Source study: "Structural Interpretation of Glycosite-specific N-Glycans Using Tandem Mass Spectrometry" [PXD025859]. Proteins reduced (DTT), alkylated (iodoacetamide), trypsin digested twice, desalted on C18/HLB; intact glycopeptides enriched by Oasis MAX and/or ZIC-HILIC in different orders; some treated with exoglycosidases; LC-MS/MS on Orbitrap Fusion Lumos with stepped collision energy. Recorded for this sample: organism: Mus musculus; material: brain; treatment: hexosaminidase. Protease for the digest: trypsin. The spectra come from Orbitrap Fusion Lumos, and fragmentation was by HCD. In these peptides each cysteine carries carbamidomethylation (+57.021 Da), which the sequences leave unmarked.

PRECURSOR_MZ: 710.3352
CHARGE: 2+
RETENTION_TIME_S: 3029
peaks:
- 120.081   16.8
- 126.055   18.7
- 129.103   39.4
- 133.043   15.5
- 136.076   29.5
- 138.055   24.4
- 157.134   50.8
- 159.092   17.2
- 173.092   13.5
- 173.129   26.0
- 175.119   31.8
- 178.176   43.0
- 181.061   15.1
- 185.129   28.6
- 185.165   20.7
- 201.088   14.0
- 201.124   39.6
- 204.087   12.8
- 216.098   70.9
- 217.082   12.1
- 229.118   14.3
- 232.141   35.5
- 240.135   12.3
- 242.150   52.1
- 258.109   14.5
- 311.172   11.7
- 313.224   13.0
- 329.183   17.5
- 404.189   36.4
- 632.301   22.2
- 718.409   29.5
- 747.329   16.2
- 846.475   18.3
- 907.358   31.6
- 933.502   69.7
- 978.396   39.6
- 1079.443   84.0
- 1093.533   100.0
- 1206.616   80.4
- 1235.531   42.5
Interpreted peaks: y1 +R 175.119 | y2 +G 232.141 | y4 +GD 404.189 | y6 +ID 632.301 | y7 +D 747.329 | y8 +C 907.358 | y9 +A 978.396 | y10 +T 1079.443 | y12 +GV 1235.531 | b2 +AI 185.129 | b3 +G 242.150 | a2 157.134 | GVTA internal 329.183 | imm C(cam) 133.043
Best match: AIGVTACDIDGDGR
Confidence: 0.99
Lower-ranked matches: -
Mods: only the fixed ones | Chemical formula: C56H94N18O23S | Monoisotopic mass: 1418.6460 Da | Mass error: +6.9 ppm | Neutral mass: 1418.656 Da | Peptide ends: one end was not made by the enzyme